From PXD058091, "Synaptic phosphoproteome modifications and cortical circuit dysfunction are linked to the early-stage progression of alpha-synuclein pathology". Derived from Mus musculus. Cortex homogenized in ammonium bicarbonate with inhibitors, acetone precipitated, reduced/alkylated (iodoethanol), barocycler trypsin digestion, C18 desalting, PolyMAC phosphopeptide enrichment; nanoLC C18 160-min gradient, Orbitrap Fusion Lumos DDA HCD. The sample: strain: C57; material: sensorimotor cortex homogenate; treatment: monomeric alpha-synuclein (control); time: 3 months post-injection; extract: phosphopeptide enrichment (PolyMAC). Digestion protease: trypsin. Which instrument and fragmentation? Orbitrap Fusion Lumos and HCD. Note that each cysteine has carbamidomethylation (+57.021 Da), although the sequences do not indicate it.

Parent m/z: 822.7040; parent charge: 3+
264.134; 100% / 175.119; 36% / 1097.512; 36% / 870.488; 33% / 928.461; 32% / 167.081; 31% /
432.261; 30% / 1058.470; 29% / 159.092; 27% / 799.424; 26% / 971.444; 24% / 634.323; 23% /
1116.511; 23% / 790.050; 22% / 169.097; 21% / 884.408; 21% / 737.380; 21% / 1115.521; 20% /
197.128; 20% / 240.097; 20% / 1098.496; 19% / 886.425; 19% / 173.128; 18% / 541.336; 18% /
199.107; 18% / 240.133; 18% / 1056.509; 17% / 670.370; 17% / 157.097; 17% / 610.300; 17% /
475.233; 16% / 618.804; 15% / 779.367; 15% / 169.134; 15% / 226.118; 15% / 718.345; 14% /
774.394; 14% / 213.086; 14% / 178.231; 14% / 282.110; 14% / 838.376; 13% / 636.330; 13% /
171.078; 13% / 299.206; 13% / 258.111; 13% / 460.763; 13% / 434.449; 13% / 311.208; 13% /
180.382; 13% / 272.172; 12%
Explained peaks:
  432.261 y3
  634.323 y5
  884.408 y7
  971.444 y8
  1058.470 y9
  1115.521 y10
  299.206 b3
  541.336 b5
  670.370 b6
  799.424 b7
  928.461 b8
  1056.509 b9
  779.367 y6-18
  1097.512 y10-18
  790.050 parent-98(3+)
  159.092 imm. W
Proposed sequence: KVAELEEEQS(+79.97)QGSSSYSDWVK (moderate, 80%) or KVAELEEEQSQGS(+79.97)SSYSDWVK (very weak, 10%)
The doubt is over which residue is modified.
Source protein: Microtubule-associated protein 1A (Map1a, Q9QYR6) | Position in protein: 105-125 | Observed mass: 2465.090 Da